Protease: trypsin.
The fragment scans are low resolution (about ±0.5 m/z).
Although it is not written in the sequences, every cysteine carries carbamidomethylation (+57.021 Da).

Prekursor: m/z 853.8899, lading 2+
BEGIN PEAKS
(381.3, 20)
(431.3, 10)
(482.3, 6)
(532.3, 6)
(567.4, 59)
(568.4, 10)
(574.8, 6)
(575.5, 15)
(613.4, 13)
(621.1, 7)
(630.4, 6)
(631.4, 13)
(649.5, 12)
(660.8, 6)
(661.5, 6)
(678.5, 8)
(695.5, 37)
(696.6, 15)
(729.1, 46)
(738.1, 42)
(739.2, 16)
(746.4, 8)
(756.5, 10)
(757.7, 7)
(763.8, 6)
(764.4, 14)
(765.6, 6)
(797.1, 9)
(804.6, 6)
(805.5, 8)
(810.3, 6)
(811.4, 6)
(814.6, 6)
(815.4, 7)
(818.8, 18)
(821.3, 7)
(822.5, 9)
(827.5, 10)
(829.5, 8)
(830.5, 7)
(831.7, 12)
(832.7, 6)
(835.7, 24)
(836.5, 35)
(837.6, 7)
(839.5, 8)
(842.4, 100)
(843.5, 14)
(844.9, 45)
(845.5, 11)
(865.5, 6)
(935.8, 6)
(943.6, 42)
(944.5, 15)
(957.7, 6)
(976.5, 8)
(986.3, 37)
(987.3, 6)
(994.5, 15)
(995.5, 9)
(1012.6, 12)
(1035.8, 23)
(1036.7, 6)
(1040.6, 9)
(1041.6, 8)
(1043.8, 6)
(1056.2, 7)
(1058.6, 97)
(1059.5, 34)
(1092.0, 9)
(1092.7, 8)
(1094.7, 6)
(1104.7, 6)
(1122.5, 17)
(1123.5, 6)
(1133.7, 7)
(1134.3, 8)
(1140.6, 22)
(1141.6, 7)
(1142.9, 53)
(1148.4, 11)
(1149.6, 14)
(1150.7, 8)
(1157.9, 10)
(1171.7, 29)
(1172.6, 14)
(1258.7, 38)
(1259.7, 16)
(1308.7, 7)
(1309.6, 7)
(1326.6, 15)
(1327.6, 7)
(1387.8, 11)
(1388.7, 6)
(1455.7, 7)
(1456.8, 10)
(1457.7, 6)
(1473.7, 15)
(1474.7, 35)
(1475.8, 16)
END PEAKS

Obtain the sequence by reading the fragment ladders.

Precursor m/z = 853.8899, charge = 2+, neutral mass = 1705.765 Da.

y ions read from the C-terminal end; the starting point is water plus a proton (19.018):
y ion 381.3: +362.3 = a gap that this step does not resolve
y ion 567.4: +186.1 = W
y ion 695.5: +128.1 = K/Q
y ion 842.4: +146.9 = F
y ion 943.6: +101.2 = T
y ion 1058.6: +115.0 = D
y ion 1171.7: +113.1 = L/I
y ion 1258.7: +87.0 = S
y ion 1387.8: +129.1 = E
y ion 1474.7: +86.9 = S
Last y ion to MH+: 232.1 = tentatively M + T, order unknown

In the b series, reading runs from the N-terminus and begins at a proton (1.007):
b ion 649.5: +648.5 = a gap that this step does not resolve
b ion 764.4: +114.9 = D
b ion 865.5: +101.1 = T
b ion 1012.6: +147.1 = F
b ion 1140.6: +128.0 = K/Q
b ion 1326.6: +186.0 = W
b ion 1473.7: +147.1 = F
Taking water and the last b ion from MH+ leaves 215.1 = tentatively K/Q + S, or N + T, order unknown

Partial sequence: [gap 232.1]SESLDTF(K/Q)WF[gap 215.1]. L stands for leucine or isoleucine, which have the same mass.

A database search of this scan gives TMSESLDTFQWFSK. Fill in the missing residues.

232.1: TM, 232.088 by calculation
215.1: SK, 215.127 by calculation
Whole peptide: calculated 1705.766 Da, measured 1705.765.

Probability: 99%
What each peak is: 381.3 is y3, 567.4 is y4, 695.5 is y5, 842.4 is y6, 943.6 is y7, 1058.6 is y8, 1171.7 is y9, 1258.7 is y10, 1387.8 is y11, 1474.7 is y12, 738.1 is y12^2+, 649.5 is b6, 764.4 is b7, 865.5 is b8, 1012.6 is b9, 1140.6 is b10, 1326.6 is b11, 1473.7 is b12, 729.1 is y12-H2O^2+, 431.3 is b4-H2O, 631.4 is b6-H2O, 746.4 is b7-H2O, 994.5 is b9-H2O, 1122.5 is b10-H2O, 1308.7 is b11-H2O, 1455.7 is b12-H2O, 1456.8 is y12-H2O or b12-NH3, 844.9 is precursor-H2O^2+, 568.4 is y4 M+1, 696.6 is y5 M+1, 765.6 is b7 M+1, 843.5 is y6 M+1, 944.5 is y7 M+1, 995.5 is b9-H2O M+1, 1059.5 is y8 M+1, 1141.6 is b10 M+1, 1172.6 is y9 M+1, 1259.7 is y10 M+1, 1327.6 is b11 M+1, 1388.7 is y11 M+1, 1475.8 is y12 M+1